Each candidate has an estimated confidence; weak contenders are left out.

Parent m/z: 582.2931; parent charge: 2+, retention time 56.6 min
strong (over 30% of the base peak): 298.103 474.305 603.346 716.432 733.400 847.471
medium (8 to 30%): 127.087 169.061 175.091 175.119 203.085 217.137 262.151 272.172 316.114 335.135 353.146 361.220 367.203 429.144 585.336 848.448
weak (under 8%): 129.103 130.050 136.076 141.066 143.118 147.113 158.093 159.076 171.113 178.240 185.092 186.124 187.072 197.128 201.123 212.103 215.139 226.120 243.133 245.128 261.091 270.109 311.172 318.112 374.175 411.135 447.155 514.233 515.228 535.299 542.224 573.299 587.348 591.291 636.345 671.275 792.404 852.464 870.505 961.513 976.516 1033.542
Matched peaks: 175.119 [y1+ +R], 262.151 [y2+ +S], 361.220 [y3+ +V], 474.305 [y4+ +I], 603.346 [y5+ +E], 716.432 [y6+ +I], 847.471 [y7+ +M], 976.516 [y8+ +E], 1033.542 [y9+ +G], 187.072 [b2+ +EG], 316.114 [b3+ +E], 447.155 [b4+ +M], 158.093 [y1-NH3+], 245.128 [y2-NH3+], 585.336 [y5-H2O+], 169.061 [b2-H2O+], 298.103 [b3-H2O+], 429.144 [b4-H2O+], 542.224 [b5-H2O+], 671.275 [b6-H2O+], 159.076 [a2+], 215.139 [internal-IE-CO], 243.133 [internal-IE], 261.091 [internal-EM], 318.112 [internal-GEM], 374.175 [internal-EMI]
Candidates, best first:
1. EGEMIEIVSR as its M+1 isotope	90%
Molecular formula: C48H83N13O18S
Share of listed intensity explained: 61%
Bonds covered: 9 of 9
Apparently also in the isolation window: AMIDPTFVNR/2 at m/z 582.30, with 203.085 [b2+], 535.299 [y4+], 636.345 [y5+], 733.400 [y6+], 961.513 [y8+]

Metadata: The sample analysed here came from Moorella thermoacetica ATCC 39073. Sample conditions: strain: ATCC 39073. Digested with trypsin. Spectra were recorded on Orbitrap Fusion Lumos using HCD fragmentation.